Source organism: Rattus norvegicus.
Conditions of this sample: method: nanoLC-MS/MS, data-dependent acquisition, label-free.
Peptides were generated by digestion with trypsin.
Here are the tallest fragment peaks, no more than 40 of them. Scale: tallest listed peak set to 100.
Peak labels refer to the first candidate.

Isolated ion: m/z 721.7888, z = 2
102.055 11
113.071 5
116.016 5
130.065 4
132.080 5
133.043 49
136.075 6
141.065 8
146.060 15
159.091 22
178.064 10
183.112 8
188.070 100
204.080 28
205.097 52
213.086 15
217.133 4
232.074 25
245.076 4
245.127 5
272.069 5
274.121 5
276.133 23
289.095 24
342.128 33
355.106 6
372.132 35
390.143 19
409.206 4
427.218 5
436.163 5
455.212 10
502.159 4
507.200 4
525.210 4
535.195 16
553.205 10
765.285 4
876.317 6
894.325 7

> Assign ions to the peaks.
205.097 -> y1 +W | 276.133 -> y2 +A | 436.163 -> y3 +C(+57.02) | 289.095 -> b2 +C(+57.02)Q | 390.143 -> b3 +T | 553.205 -> b4 +Y | 765.285 -> b6 +PD | 894.325 -> b7 +E | 272.069 -> b2-NH3 | 372.132 -> b3-H2O | 535.195 -> b4-H2O | 876.317 -> b7-H2O | 133.043 -> a1 | 525.210 -> a4 | 204.080 -> int C(+57.02)A-CO | 213.086 -> int PD | 232.074 -> int C(+57.02)A | 245.076 -> int DE | 274.121 -> int IC(+57.02) | 342.128 -> int PDE | 455.212 -> int PDEI | 102.055 -> imm E | 136.075 -> imm Y | 159.091 -> imm W

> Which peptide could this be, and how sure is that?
{"C(+57.02)QTYPDEIC(+57.02)AW": 0.99}

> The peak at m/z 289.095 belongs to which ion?
m/z 289.095: b2, the first 2 residues (CQ), charge 1+.

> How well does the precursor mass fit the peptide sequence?
The calculated m/z equals 721.7894; accordingly, the error equals -0.8 ppm.